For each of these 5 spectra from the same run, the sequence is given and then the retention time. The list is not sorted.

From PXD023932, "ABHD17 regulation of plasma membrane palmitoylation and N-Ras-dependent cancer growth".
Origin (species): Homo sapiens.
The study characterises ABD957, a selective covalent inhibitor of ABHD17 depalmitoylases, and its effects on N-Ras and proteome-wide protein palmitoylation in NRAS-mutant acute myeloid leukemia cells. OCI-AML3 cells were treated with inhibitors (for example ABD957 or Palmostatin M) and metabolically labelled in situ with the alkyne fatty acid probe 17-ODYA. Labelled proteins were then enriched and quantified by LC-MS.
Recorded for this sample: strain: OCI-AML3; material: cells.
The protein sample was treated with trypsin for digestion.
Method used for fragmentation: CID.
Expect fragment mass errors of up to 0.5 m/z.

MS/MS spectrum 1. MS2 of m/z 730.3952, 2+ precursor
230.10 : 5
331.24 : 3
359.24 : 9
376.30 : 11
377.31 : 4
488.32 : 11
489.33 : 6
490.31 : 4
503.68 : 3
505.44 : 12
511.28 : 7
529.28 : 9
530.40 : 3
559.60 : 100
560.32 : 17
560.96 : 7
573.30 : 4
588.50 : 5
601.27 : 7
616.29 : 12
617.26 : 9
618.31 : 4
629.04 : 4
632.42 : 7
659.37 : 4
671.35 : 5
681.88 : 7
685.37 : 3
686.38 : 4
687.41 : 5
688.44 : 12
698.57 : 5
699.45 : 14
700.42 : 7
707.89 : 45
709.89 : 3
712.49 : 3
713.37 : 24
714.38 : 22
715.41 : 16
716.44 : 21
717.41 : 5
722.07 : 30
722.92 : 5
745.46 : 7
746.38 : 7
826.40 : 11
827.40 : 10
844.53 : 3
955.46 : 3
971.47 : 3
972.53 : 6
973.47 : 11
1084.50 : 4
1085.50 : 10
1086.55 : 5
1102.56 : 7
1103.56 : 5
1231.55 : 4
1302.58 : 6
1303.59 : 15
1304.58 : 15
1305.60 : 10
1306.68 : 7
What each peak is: 715.41 is y4, 616.29 is b3, 376.30 is y1, 826.40 is y5-H2O, 488.32 is b2, 359.24 is b1, 601.27 is y3-NH3, 745.46 is b4, 972.53 is y6, 1084.50 is b7, 490.31 is y2, 377.31 is y1 isotope, 955.46 is y6-NH3, 844.53 is y5, 331.24 is a1
Assignment: (+229.16)-EEQT(+27.99)PQNK(+229.16)
Reliability: fairly confident, 85%
Alternatives: other - doubtful, 15%
RT (min): 47.8

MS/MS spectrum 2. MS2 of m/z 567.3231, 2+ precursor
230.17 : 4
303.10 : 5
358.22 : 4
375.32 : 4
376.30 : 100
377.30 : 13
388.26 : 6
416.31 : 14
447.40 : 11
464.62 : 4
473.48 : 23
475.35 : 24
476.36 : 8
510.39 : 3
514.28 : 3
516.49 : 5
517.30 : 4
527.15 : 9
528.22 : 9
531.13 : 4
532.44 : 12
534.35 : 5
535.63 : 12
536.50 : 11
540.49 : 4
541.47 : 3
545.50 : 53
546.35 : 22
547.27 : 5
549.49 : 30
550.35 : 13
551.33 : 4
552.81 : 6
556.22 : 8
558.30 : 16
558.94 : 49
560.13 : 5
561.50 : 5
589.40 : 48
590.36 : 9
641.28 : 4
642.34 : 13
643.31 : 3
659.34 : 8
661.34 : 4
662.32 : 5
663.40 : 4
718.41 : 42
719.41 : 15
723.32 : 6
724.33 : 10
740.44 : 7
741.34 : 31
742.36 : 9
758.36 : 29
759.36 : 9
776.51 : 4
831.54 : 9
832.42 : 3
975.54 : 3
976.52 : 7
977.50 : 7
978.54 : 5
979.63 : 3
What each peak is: 376.30 is y1, 589.40 is y3, 718.41 is y4, 741.34 is b7-NH3, 758.36 is b7, 475.35 is y2, 473.48 is y6++, 558.30 is p-H2O++, 719.41 is y4 isotope, 416.31 is b4 or y5++, 377.30 is y1 isotope, 642.34 is b6-NH3, 590.36 is y3 isotope, 742.36 is b7-NH3 isotope, 759.36 is b7 isotope, 831.54 is y5, 528.22 is b5-NH3, 659.34 is b6, 476.36 is y2 isotope, 740.44 is b7-H2O, 388.26 is a4, 303.10 is b3, 358.22 is y1-H2O, 641.28 is b6-H2O, 643.31 is b6-NH3 isotope, 832.42 is y5 isotope
Assignment: TSNLENVK(+229.16)
Reliability: confident, 99%
RT (min): 59.4

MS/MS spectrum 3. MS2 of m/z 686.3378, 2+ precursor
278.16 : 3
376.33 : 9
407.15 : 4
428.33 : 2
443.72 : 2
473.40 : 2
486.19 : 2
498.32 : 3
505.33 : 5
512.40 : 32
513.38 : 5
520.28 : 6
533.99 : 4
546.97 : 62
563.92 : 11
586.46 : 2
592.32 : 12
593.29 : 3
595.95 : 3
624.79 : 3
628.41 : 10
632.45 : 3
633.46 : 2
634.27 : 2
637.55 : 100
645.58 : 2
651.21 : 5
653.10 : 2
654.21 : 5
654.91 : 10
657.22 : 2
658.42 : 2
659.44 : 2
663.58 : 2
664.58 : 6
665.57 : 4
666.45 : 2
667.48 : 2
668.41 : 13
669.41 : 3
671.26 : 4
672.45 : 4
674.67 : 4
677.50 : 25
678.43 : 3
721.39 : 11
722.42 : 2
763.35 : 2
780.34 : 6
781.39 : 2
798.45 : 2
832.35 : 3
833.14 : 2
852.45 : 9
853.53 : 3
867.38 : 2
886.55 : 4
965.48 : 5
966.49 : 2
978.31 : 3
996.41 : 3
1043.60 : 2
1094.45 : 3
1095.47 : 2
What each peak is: 677.50 is p-H2O++, 592.32 is y3, 721.39 is y4, 376.33 is y1, 852.45 is y5, 780.34 is b6, 520.28 is b4, 965.48 is y6, 651.21 is b5, 505.33 is y2, 407.15 is b3, 996.41 is b8, 853.53 is y5 isotope, 278.16 is b2, 978.31 is b8-H2O, 593.29 is y3 isotope, 763.35 is b6-NH3, 634.27 is b5-NH3, 867.38 is b7, 722.42 is y4 isotope, 966.49 is y6 isotope, 781.39 is b6 isotope
Assignment: NYELMESEK(+229.16)
Reliability: confident, 99%
RT (min): 80.5

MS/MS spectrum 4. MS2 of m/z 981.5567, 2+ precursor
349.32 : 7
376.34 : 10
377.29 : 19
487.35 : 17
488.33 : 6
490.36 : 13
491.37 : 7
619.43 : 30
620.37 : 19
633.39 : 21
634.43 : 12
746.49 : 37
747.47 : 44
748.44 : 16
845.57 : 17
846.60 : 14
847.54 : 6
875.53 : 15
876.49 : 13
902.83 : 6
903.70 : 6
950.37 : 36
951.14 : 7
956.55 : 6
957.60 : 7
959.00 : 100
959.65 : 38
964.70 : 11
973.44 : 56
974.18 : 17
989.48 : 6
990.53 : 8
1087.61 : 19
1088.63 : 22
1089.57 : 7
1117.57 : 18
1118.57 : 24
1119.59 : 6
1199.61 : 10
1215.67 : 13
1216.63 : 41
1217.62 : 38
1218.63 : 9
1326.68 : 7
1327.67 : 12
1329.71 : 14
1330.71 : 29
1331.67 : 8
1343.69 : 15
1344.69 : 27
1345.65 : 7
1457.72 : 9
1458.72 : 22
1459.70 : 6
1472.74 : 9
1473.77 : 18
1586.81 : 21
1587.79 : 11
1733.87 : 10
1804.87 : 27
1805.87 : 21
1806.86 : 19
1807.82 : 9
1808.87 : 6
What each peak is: 747.47 is b4, 1216.63 is b8, 1217.62 is b8 isotope, 746.49 is y4, 619.43 is b3, 1586.81 is b11, 633.39 is y3, 1087.61 is y7, 377.29 is b1, 1117.57 is b7, 487.35 is y2-H2O or y6++, 845.57 is y5, 748.44 is b4 isotope, 875.53 is b5, 1343.69 is y9, 1329.71 is b9, 490.36 is b2, 1215.67 is y8, 1587.79 is b11 isotope, 1199.61 is b8-NH3, 376.34 is y1, 1472.74 is y10, 1457.72 is b10, 1326.68 is y9-NH3, 349.32 is a1, 956.55 is y6-NH3, 989.48 is b6
Assignment: (+229.16)-FLEQQNQVLQT(+27.99)K(+229.16)
Reliability: fairly confident, 90%
RT (min): 111.6

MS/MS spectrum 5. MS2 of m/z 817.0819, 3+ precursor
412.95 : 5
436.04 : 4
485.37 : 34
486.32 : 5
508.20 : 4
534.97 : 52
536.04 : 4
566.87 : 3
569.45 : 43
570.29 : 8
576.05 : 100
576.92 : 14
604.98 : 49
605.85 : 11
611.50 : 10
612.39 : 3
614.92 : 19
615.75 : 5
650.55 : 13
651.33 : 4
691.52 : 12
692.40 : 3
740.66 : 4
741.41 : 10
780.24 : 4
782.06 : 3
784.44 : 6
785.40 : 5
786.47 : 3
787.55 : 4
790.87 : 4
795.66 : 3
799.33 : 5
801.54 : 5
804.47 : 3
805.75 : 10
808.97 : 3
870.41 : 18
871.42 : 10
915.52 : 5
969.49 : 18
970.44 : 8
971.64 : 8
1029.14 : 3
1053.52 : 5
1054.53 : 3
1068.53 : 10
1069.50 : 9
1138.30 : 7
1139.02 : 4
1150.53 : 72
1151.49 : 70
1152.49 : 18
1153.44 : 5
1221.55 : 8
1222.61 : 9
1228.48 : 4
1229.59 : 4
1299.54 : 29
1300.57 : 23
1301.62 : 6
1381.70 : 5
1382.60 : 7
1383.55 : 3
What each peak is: 576.05 is y10++, 1150.53 is y10, 534.97 is b8++, 485.37 is b7++, 1299.54 is b10, 1300.57 is b10 isotope, 614.92 is b9++, 969.49 is b7, 870.41 is b6, 650.55 is b10++, 691.52 is y12++, 1068.53 is b8, 871.42 is b6 isotope, 611.50 is y11++, 741.41 is b5, 970.44 is b7 isotope, 1221.55 is y11, 784.44 is y6, 1381.70 is y12, 1053.52 is y9, 508.20 is y4, 1228.48 is b9, 1054.53 is y9 isotope, 1029.14 is b17++
Assignment: (+229.16)-VPADT(+27.99)EVVC(+57.02)APPTAYIDFAR
Reliability: fairly confident, 90%
RT (min): 137.3